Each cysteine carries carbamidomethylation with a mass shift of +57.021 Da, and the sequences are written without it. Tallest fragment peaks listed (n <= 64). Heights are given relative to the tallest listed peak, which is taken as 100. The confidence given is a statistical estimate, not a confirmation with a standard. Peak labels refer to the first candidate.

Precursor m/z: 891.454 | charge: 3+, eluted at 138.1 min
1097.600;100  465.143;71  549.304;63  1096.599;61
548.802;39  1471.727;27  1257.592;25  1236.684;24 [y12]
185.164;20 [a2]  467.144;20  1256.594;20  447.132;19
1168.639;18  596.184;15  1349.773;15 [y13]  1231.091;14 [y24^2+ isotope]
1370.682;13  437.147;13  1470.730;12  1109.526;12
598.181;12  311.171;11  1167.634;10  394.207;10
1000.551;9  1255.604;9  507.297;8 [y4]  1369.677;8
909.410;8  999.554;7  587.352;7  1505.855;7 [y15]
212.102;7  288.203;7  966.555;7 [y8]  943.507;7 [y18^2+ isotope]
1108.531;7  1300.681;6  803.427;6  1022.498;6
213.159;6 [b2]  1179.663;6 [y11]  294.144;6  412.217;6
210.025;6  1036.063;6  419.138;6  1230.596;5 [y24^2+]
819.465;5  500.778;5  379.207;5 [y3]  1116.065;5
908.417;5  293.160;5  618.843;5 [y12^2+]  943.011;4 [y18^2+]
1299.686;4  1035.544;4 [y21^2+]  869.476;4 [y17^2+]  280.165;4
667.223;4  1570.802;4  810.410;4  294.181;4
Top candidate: IVDDCGGAFTMGVIGGGVFQAIKGFR, probable
Mods: only the fixed ones; Formula: C119H186N32O34S2; Matched intensity: 16%; Cleavages seen: 11 of 25; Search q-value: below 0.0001; Order not fixed by the main ion series: I1-V2, D3-C5, G6-A8, T10-M11, G12-V13, G16-V18, F19-I22, G24-R26
Probable co-eluting peptide: CSSFMAPPVTDLGELR, charge 2, m/z 890.42; its peaks: y2 at 288.203; y5 at 587.352; y7 at 803.427; y10 at 1096.599; y11 at 1167.634

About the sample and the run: Species in the dataset: Homo sapiens and Mus musculus. Proteins were digested with trypsin. Data were collected on Q Exactive.